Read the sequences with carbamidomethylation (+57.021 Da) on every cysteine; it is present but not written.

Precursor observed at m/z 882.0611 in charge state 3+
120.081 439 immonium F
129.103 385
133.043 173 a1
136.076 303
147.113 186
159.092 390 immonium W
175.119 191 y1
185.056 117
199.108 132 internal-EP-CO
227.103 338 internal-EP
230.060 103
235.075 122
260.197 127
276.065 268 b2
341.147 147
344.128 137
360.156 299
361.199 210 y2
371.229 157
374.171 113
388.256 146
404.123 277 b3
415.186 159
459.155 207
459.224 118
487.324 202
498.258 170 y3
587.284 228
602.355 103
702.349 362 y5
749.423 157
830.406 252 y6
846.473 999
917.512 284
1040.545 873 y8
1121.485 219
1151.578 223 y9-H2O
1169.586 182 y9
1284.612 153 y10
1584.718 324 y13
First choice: CDQQTGAWLGNEDEPLQGFHWR - 99%
Mods: only the fixed ones | Elemental formula: C115H162N34O37S | Theoretical neutral mass: 2643.1561 Da | Mass error: +2.0 ppm | Bond coverage: 11 of 21 | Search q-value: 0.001 | Precursor neutral mass: 2643.161 Da | Residues whose order the peaks leave open: C1-D2, Q4-L9, G10-E12, P15-L16, G18-F19

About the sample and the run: Organisms in this study: Spodoptera frugiperda and Trichoplusia ni. Sample conditions: strain: Sf21; material: cells; extract: tryptic peptides, high pH reversed-phase prefractionated; method: MaxQuant Andromeda peak list, HCD FTMS. Protein digestion was performed with trypsin. The software merged each recognised isotope cluster into one peak at charge 1.